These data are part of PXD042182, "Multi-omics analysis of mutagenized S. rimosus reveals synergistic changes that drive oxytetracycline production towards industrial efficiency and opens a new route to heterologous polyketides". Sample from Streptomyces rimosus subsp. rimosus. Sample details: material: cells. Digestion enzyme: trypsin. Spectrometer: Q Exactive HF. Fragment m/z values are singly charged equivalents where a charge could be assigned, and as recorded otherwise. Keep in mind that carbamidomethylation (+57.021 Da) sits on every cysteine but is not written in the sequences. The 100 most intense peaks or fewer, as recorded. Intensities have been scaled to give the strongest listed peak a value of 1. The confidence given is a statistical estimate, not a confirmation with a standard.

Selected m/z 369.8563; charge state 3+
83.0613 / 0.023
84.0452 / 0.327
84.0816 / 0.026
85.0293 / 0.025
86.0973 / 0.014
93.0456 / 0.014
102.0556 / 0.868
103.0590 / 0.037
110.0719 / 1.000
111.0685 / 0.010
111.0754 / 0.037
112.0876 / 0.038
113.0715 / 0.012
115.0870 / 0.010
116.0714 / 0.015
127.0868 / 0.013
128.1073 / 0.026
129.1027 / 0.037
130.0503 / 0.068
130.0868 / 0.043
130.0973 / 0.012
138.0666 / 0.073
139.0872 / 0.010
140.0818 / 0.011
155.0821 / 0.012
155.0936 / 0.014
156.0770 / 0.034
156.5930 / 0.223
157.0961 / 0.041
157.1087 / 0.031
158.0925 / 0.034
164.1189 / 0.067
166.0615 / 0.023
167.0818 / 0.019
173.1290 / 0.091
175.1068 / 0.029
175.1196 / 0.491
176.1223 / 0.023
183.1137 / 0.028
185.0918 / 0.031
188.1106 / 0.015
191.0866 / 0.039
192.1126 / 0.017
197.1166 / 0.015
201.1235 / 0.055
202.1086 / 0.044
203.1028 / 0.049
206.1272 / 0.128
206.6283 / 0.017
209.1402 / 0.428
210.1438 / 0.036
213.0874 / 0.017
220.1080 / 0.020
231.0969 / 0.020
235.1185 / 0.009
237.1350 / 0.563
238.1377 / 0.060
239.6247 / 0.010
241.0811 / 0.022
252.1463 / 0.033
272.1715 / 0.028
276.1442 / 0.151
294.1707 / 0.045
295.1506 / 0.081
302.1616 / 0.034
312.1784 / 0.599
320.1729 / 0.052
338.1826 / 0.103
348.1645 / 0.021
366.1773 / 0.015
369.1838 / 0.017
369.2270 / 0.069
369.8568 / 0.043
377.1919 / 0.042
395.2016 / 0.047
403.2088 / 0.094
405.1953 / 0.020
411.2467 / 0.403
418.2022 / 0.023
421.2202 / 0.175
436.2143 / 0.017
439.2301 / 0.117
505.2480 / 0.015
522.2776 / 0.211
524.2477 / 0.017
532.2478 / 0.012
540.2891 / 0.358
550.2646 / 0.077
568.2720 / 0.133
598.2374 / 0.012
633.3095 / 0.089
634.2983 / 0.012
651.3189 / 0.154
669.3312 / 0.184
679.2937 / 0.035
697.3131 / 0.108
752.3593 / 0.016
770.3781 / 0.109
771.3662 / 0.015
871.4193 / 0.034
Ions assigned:
y1: 175.1196
y2: 312.1784
y2²⁺: 156.5930
y3: 411.2467
y3²⁺: 206.1272
y4: 540.2891
y5: 669.3312
y6: 770.3781
y7: 871.4193
y7²⁺: 436.2143
b2: 237.1350
b3: 338.1826
b4: 439.2301
b5: 568.2720
b6: 697.3131
y1-H2O: 157.1087
y1-NH3: 158.0925
y2-NH3: 295.1506
y4-H2O: 522.2776
y5-H2O: 651.3189
b3-H2O: 320.1729
b4-H2O: 421.2202
b5-H2O: 550.2646
a2: 209.1402
precursor³⁺: 369.8568
VT-CO internal: 173.1290
TT-CO internal: 175.1068
VT-H2O internal: 183.1137
TT-H2O internal: 185.0918
VT internal: 201.1235
TT internal: 203.1028
TE-H2O internal: 213.0874
TE internal: 231.0969
EVH-H2O internal: 348.1645
EVH internal: 366.1773
Imm-E-H2O: 84.0452
Imm-E: 102.0556
Imm-H: 110.0719
Imm-R-NH3: 112.0876
Imm-E 13C: 103.0590
Imm-H 13C: 111.0754
y2²⁺ 13C: 157.0961
y1 13C: 176.1223
y3²⁺ 13C: 206.6283
a2 13C: 210.1438
b2 13C: 238.1377
Rank 1: HVTTEEVHR (99%)
Share of listed intensity explained: 83% | Bond coverage: 7 of 8 | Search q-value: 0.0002 | From protein: PRC-barrel domain protein (SRIMR7_11620, A0ABY3YY85) | Neutral mass: 1106.547 Da